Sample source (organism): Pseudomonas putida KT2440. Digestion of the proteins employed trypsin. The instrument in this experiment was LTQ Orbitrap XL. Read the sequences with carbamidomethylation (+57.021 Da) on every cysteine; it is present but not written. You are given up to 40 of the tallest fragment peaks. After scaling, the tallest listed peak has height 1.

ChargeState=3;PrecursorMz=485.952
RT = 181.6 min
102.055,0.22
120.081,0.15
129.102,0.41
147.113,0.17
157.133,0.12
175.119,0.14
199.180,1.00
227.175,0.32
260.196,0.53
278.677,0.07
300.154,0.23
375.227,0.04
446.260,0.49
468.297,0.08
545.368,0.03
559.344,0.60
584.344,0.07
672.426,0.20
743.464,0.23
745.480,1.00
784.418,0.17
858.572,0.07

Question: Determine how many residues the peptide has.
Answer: 13 residues long.

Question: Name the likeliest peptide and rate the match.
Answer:
- LKENVEALIADLK: very high

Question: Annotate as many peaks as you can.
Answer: 102.055 is imm(E), 129.102 is y1-H2O, 147.113 is y1, 260.196 is y2, 300.154 is int(VEA), 375.227 is y3, 446.260 is y4, 559.344 is y5, 584.344 is b5, 672.426 is y6, 743.464 is y7, 784.418 is b7

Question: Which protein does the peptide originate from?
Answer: Large ribosomal subunit protein uL1 (rplA, Q88QP4), residues 185 to 197.

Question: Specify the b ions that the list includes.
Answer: b5 and b7.

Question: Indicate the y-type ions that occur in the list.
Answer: y1, y2, y3, y4, y5, y6 and y7.